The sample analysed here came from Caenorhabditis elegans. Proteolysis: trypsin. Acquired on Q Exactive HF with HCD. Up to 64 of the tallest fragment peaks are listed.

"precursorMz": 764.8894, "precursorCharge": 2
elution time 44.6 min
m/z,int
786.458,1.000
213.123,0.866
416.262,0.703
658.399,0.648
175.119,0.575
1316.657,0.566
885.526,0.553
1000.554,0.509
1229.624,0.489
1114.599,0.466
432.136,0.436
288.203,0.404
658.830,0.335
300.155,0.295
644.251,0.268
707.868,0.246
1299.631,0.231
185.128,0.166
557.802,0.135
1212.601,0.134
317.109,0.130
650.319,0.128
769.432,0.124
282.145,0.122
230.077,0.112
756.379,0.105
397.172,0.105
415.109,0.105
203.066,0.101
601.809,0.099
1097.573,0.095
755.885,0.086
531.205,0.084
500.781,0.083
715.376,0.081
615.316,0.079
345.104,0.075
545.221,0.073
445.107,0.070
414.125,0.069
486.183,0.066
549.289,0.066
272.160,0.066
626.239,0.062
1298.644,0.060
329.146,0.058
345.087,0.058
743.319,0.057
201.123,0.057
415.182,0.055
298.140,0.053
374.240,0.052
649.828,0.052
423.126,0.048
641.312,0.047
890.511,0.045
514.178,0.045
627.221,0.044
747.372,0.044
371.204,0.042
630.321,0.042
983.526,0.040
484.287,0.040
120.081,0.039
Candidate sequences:
1. [+42.0106]-GISDNDVQK[+114.0429]QLR 99%
Modifications: acetylation on the N-terminus and a diglycine remnant of ubiquitin on K9 | Chemical formula: C62H105N21O24 | Theoretical neutral mass: 1527.7641 Da | Explained intensity: 89% | Taxon: Caenorhabditis elegans | Measured neutral mass: 1527.764 Da | Order not shown by the fragments: none
Peaks accounted for:
175.119 y1
288.203 y2
416.262 y3
658.399 y4
786.458 y5
885.526 y6
1000.554 y7
500.781 y7(2+)
1114.599 y8
557.802 y8(2+)
1229.624 y9
615.316 y9(2+)
1316.657 y10
658.830 y10(2+)
715.376 y11(2+)
213.123 b2
300.155 b3
415.182 b4
644.251 b6
743.319 b7
769.432 y5-NH3
983.526 y7-NH3
1097.573 y8-NH3
549.289 y8-NH3(2+)
1212.601 y9-NH3
1298.644 y10-H2O
1299.631 y10-NH3
649.828 y10-H2O(2+)
650.319 y10-NH3(2+)
282.145 b3-H2O
397.172 b4-H2O
626.239 b6-H2O
627.221 b6-NH3
185.128 a2
272.160 a3
755.885 prec-H2O(2+)
756.379 prec-NH3(2+)
201.123 internal-IS
203.066 internal-SD
230.077 internal-DN
317.109 internal-SDN
329.146 internal-NDV
345.104 internal-DND
371.204 internal-QK[+114.0429]
432.136 internal-SDND
484.287 internal-K[+114.0429]QL